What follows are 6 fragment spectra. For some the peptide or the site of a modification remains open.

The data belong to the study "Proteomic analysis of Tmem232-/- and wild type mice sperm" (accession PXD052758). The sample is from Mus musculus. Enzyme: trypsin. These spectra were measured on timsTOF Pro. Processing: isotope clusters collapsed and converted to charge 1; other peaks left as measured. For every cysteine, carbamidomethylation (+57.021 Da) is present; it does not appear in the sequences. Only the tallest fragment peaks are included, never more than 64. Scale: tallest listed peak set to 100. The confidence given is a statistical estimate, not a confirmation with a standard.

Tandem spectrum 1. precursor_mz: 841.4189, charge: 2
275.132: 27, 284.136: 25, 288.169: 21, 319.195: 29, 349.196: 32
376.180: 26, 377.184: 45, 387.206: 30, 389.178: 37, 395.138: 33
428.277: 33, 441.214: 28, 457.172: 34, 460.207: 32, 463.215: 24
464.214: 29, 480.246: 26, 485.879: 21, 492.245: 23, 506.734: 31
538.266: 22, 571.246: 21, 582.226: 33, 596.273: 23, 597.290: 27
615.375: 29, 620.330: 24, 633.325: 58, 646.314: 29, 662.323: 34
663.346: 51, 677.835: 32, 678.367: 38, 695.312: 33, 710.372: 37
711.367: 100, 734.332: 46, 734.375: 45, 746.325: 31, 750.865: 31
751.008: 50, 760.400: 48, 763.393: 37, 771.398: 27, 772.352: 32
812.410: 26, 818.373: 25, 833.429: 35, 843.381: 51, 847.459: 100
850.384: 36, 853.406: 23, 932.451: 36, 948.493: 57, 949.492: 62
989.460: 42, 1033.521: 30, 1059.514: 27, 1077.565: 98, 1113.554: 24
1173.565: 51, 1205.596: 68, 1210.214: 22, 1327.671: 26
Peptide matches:
1) (+26)-TFTTQETITNAETAK (prob. 85%)
Calculated mass: 1680.8206 Da; Order not shown by the fragments: T1-T3, Q5-E6, N10-E12, T13-K15
Explained peaks:
275.132: 27 unknown, 284.136: 25 unknown, 288.169: 21 unknown, 319.195: 29 y3, 349.196: 32 unknown
376.180: 26 b3, 377.184: 45 unknown, 387.206: 30 unknown, 389.178: 37 unknown, 395.138: 33 unknown
428.277: 33 unknown, 441.214: 28 unknown, 457.172: 34 unknown, 460.207: 32 unknown, 463.215: 24 unknown
464.214: 29 unknown, 480.246: 26 unknown, 485.879: 21 unknown, 492.245: 23 unknown, 506.734: 31 unknown
538.266: 22 unknown, 571.246: 21 unknown, 582.226: 33 unknown, 596.273: 23 unknown, 597.290: 27 unknown
615.375: 29 unknown, 620.330: 24 unknown, 633.325: 58 y6, 646.314: 29 unknown, 662.323: 34 unknown
663.346: 51 unknown, 677.835: 32 unknown, 678.367: 38 unknown, 695.312: 33 unknown, 710.372: 37 unknown
711.367: 100 unknown, 734.332: 46 b6, 734.375: 45 y7, 746.325: 31 unknown, 750.865: 31 unknown
751.008: 50 unknown, 760.400: 48 unknown, 763.393: 37 unknown, 771.398: 27 unknown, 772.352: 32 unknown
812.410: 26 unknown, 818.373: 25 unknown, 833.429: 35 unknown, 843.381: 51 unknown, 847.459: 100 y8
850.384: 36 unknown, 853.406: 23 unknown, 932.451: 36 unknown, 948.493: 57 y9, 949.492: 62 y9 13C
989.460: 42 unknown, 1033.521: 30 unknown, 1059.514: 27 y10-H2O, 1077.565: 98 unknown, 1113.554: 24 unknown
1173.565: 51 unknown, 1205.596: 68 y11, 1210.214: 22 unknown, 1327.671: 26 unknown

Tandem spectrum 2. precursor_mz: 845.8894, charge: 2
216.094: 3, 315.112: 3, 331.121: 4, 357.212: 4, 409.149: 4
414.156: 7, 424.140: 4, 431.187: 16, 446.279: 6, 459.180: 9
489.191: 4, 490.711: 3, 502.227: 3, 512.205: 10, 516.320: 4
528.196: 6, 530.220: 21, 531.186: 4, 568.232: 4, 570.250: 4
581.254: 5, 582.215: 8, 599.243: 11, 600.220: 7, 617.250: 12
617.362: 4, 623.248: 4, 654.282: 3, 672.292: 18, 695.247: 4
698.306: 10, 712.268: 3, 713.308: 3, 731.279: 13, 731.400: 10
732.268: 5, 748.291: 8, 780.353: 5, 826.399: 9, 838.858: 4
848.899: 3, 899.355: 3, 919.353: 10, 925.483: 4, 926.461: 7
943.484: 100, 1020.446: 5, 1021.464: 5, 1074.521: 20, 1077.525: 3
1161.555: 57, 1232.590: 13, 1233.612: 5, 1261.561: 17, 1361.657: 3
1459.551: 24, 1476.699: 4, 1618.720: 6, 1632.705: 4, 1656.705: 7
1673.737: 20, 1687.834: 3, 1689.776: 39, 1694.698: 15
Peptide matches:
1) NTDQASMPDNTAAQKV (prob. 99%)
Calculated mass: 1689.7628 Da; Order not shown by the fragments: N1-T2, P8-D9, A12-V16
Explained peaks:
216.094: 3 b2, 315.112: 3 unknown, 331.121: 4 b3, 357.212: 4 y3-NH3, 409.149: 4 unknown
414.156: 7 unknown, 424.140: 4 unknown, 431.187: 16 a4, 446.279: 6 unknown, 459.180: 9 b4
489.191: 4 unknown, 490.711: 3 unknown, 502.227: 3 a5, 512.205: 10 b5-H2O, 516.320: 4 y5
528.196: 6 unknown, 530.220: 21 b5, 531.186: 4 unknown, 568.232: 4 unknown, 570.250: 4 int PDNTAA
581.254: 5 unknown, 582.215: 8 unknown, 599.243: 11 b6-H2O, 600.220: 7 b6-NH3, 617.250: 12 b6
617.362: 4 y6, 623.248: 4 unknown, 654.282: 3 unknown, 672.292: 18 unknown, 695.247: 4 unknown
698.306: 10 unknown, 712.268: 3 unknown, 713.308: 3 unknown, 731.279: 13 unknown, 731.400: 10 y7
732.268: 5 unknown, 748.291: 8 b7, 780.353: 5 y15-NH3++, 826.399: 9 unknown, 838.858: 4 unknown
848.899: 3 unknown, 899.355: 3 unknown, 919.353: 10 unknown, 925.483: 4 y9-H2O, 926.461: 7 y9-NH3
943.484: 100 y9, 1020.446: 5 unknown, 1021.464: 5 unknown, 1074.521: 20 y10, 1077.525: 3 unknown
1161.555: 57 y11, 1232.590: 13 y12, 1233.612: 5 unknown, 1261.561: 17 unknown, 1361.657: 3 unknown
1459.551: 24 unknown, 1476.699: 4 unknown, 1618.720: 6 unknown, 1632.705: 4 unknown, 1656.705: 7 unknown
1673.737: 20 unknown, 1687.834: 3 unknown, 1689.776: 39 unknown, 1694.698: 15 unknown

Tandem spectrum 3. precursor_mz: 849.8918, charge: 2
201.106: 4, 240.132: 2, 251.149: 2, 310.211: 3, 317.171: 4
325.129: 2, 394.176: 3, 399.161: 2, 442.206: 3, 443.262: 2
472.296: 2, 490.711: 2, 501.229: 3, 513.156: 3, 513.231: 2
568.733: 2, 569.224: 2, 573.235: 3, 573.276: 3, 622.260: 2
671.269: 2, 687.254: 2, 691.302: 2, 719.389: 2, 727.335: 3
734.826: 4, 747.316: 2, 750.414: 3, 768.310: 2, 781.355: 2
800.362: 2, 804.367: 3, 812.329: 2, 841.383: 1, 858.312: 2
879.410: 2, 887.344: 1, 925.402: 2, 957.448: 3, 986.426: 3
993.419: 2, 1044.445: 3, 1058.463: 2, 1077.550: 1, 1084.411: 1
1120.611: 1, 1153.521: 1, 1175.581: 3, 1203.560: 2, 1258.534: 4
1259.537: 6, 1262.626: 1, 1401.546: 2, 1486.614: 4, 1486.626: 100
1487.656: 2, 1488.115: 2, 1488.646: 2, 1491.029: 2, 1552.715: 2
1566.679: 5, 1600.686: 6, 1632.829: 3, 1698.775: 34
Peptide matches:
1) VLPMNTGVEAGETACK + a sodium ion in place of a proton (+21.982 Da) (site open) (prob. 40%)
Explained peaks:
201.106: 4 unknown, 240.132: 2 unknown, 251.149: 2 unknown, 310.211: 3 b3, 317.171: 4 unknown
325.129: 2 unknown, 394.176: 3 unknown, 399.161: 2 unknown, 442.206: 3 unknown, 443.262: 2 unknown
472.296: 2 unknown, 490.711: 2 unknown, 501.229: 3 unknown, 513.156: 3 unknown, 513.231: 2 unknown
568.733: 2 unknown, 569.224: 2 unknown, 573.235: 3 unknown, 573.276: 3 unknown, 622.260: 2 unknown
671.269: 2 unknown, 687.254: 2 unknown, 691.302: 2 unknown, 719.389: 2 unknown, 727.335: 3 unknown
734.826: 4 y14-H2O++, 747.316: 2 unknown, 750.414: 3 unknown, 768.310: 2 unknown, 781.355: 2 unknown
800.362: 2 y15++, 804.367: 3 unknown, 812.329: 2 unknown, 841.383: 1 parent-NH3++, 858.312: 2 unknown
879.410: 2 unknown, 887.344: 1 y8, 925.402: 2 unknown, 957.448: 3 unknown, 986.426: 3 y9
993.419: 2 unknown, 1044.445: 3 unknown, 1058.463: 2 unknown, 1077.550: 1 unknown, 1084.411: 1 unknown
1120.611: 1 unknown, 1153.521: 1 unknown, 1175.581: 3 unknown, 1203.560: 2 unknown, 1258.534: 4 y12
1259.537: 6 y12 13C, 1262.626: 1 unknown, 1401.546: 2 unknown, 1486.614: 4 unknown, 1486.626: 100 y14
1487.656: 2 unknown, 1488.115: 2 unknown, 1488.646: 2 unknown, 1491.029: 2 unknown, 1552.715: 2 unknown
1566.679: 5 unknown, 1600.686: 6 unknown, 1632.829: 3 unknown, 1698.775: 34 parent

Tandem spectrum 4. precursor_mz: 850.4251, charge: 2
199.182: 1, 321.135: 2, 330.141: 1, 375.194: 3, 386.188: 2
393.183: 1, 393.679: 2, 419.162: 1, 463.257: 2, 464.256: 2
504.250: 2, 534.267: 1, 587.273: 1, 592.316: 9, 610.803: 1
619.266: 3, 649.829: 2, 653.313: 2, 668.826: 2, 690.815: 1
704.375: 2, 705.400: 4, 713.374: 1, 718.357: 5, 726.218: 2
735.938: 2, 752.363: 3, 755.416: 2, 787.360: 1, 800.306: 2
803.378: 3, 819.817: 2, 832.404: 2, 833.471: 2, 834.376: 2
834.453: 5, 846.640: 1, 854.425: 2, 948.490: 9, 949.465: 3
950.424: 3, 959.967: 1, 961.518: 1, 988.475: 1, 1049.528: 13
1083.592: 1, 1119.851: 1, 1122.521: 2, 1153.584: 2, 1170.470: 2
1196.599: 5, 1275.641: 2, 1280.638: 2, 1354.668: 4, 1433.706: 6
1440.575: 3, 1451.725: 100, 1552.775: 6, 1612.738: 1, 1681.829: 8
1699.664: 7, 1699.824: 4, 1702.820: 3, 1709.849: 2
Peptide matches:
1) FTPGTFTN(deam)QIQAAFR (prob. 65%)
2) FTPGTFTNQ(deam)IQAAFR (prob. 35%)
Same sequence; the site is what is uncertain.
Explained peaks (top candidate):
199.182: 1 unknown, 321.135: 2 unknown, 330.141: 1 unknown, 375.194: 3 unknown, 386.188: 2 unknown
393.183: 1 unknown, 393.679: 2 unknown, 419.162: 1 unknown, 463.257: 2 unknown, 464.256: 2 y4
504.250: 2 b5, 534.267: 1 unknown, 587.273: 1 unknown, 592.316: 9 y5, 610.803: 1 unknown
619.266: 3 int PGTFTN(deam), 649.829: 2 unknown, 653.313: 2 unknown, 668.826: 2 y12-H2O++, 690.815: 1 unknown
704.375: 2 unknown, 705.400: 4 y6, 713.374: 1 unknown, 718.357: 5 unknown, 726.218: 2 unknown
735.938: 2 unknown, 752.363: 3 b7, 755.416: 2 unknown, 787.360: 1 unknown, 800.306: 2 unknown
803.378: 3 unknown, 819.817: 2 unknown, 832.404: 2 unknown, 833.471: 2 y7, 834.376: 2 unknown
834.453: 5 unknown, 846.640: 1 unknown, 854.425: 2 unknown, 948.490: 9 y8, 949.465: 3 unknown
950.424: 3 unknown, 959.967: 1 unknown, 961.518: 1 unknown, 988.475: 1 unknown, 1049.528: 13 y9
1083.592: 1 unknown, 1119.851: 1 unknown, 1122.521: 2 unknown, 1153.584: 2 unknown, 1170.470: 2 unknown
1196.599: 5 y10, 1275.641: 2 unknown, 1280.638: 2 y11-NH3, 1354.668: 4 y12, 1433.706: 6 y13-H2O
1440.575: 3 unknown, 1451.725: 100 y13, 1552.775: 6 y14, 1612.738: 1 unknown, 1681.829: 8 unknown
1699.664: 7 unknown, 1699.824: 4 unknown, 1702.820: 3 unknown, 1709.849: 2 unknown

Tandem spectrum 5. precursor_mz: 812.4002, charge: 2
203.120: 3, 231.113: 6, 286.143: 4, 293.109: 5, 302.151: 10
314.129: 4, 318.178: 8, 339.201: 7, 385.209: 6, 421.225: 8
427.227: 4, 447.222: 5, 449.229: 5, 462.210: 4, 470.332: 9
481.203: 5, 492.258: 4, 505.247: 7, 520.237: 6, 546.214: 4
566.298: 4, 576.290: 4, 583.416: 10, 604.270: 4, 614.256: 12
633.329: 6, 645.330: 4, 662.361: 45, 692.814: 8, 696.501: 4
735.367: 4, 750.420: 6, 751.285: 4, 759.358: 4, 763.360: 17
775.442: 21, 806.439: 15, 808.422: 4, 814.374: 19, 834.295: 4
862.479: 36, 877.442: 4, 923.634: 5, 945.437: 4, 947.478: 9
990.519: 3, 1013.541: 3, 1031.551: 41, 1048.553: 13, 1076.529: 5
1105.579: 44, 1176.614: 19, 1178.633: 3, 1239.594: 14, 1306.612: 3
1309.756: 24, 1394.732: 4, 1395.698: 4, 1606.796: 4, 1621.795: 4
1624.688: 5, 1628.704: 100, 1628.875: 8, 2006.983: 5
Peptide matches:
1) EVGVYEALKDDSWL (prob. 90%)
Calculated mass: 1622.7828 Da; Order not shown by the fragments: E1-V2, A7-L8, K9-D10, D11-S12, W13-L14
Explained peaks:
203.120: 3 unknown, 231.113: 6 unknown, 286.143: 4 b3, 293.109: 5 unknown, 302.151: 10 unknown
314.129: 4 unknown, 318.178: 8 y2, 339.201: 7 unknown, 385.209: 6 b4, 421.225: 8 unknown
427.227: 4 unknown, 447.222: 5 unknown, 449.229: 5 unknown, 462.210: 4 unknown, 470.332: 9 unknown
481.203: 5 unknown, 492.258: 4 unknown, 505.247: 7 unknown, 520.237: 6 y4, 546.214: 4 unknown
566.298: 4 unknown, 576.290: 4 unknown, 583.416: 10 unknown, 604.270: 4 unknown, 614.256: 12 unknown
633.329: 6 unknown, 645.330: 4 unknown, 662.361: 45 unknown, 692.814: 8 unknown, 696.501: 4 unknown
735.367: 4 unknown, 750.420: 6 unknown, 751.285: 4 unknown, 759.358: 4 unknown, 763.360: 17 y6
775.442: 21 unknown, 806.439: 15 unknown, 808.422: 4 unknown, 814.374: 19 unknown, 834.295: 4 unknown
862.479: 36 unknown, 877.442: 4 unknown, 923.634: 5 unknown, 945.437: 4 unknown, 947.478: 9 y8
990.519: 3 unknown, 1013.541: 3 unknown, 1031.551: 41 unknown, 1048.553: 13 unknown, 1076.529: 5 y9
1105.579: 44 unknown, 1176.614: 19 unknown, 1178.633: 3 unknown, 1239.594: 14 y10, 1306.612: 3 b12
1309.756: 24 unknown, 1394.732: 4 unknown, 1395.698: 4 y12, 1606.796: 4 unknown, 1621.795: 4 unknown
1624.688: 5 unknown, 1628.704: 100 unknown, 1628.875: 8 unknown, 2006.983: 5 unknown

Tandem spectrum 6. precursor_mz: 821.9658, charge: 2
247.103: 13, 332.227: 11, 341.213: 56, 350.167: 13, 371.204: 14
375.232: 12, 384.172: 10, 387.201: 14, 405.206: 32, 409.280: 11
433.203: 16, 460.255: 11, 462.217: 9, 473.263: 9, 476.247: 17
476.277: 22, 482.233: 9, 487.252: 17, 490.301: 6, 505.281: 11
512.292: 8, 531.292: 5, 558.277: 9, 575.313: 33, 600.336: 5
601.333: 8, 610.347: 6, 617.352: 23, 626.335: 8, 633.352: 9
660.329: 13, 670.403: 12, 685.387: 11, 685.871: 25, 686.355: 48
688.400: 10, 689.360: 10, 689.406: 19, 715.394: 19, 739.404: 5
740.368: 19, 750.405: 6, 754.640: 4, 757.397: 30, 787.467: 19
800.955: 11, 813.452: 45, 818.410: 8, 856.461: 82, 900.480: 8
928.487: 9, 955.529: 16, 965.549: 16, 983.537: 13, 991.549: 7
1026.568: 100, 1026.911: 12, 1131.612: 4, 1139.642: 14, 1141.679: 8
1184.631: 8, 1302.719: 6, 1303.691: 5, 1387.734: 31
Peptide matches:
1) VIQYLAVVASSHK(carb)GK (prob. 80%)
Explained peaks:
247.103: 13 unknown, 332.227: 11 unknown, 341.213: 56 b3, 350.167: 13 unknown, 371.204: 14 unknown
375.232: 12 y3, 384.172: 10 unknown, 387.201: 14 unknown, 405.206: 32 unknown, 409.280: 11 unknown
433.203: 16 unknown, 460.255: 11 unknown, 462.217: 9 unknown, 473.263: 9 unknown, 476.247: 17 int QYLA
476.277: 22 unknown, 482.233: 9 unknown, 487.252: 17 b4-NH3, 490.301: 6 unknown, 505.281: 11 unknown
512.292: 8 y4, 531.292: 5 unknown, 558.277: 9 unknown, 575.313: 33 unknown, 600.336: 5 b5-NH3
601.333: 8 unknown, 610.347: 6 unknown, 617.352: 23 unknown, 626.335: 8 b12-NH3++, 633.352: 9 unknown
660.329: 13 unknown, 670.403: 12 unknown, 685.387: 11 unknown, 685.871: 25 unknown, 686.355: 48 y6
688.400: 10 b6, 689.360: 10 unknown, 689.406: 19 unknown, 715.394: 19 unknown, 739.404: 5 unknown
740.368: 19 y7-NH3, 750.405: 6 unknown, 754.640: 4 unknown, 757.397: 30 y7, 787.467: 19 b7
800.955: 11 unknown, 813.452: 45 parent-NH3++, 818.410: 8 unknown, 856.461: 82 y8, 900.480: 8 unknown
928.487: 9 unknown, 955.529: 16 y9, 965.549: 16 unknown, 983.537: 13 unknown, 991.549: 7 unknown
1026.568: 100 y10, 1026.911: 12 unknown, 1131.612: 4 unknown, 1139.642: 14 y11, 1141.679: 8 unknown
1184.631: 8 unknown, 1302.719: 6 y12, 1303.691: 5 unknown, 1387.734: 31 unknown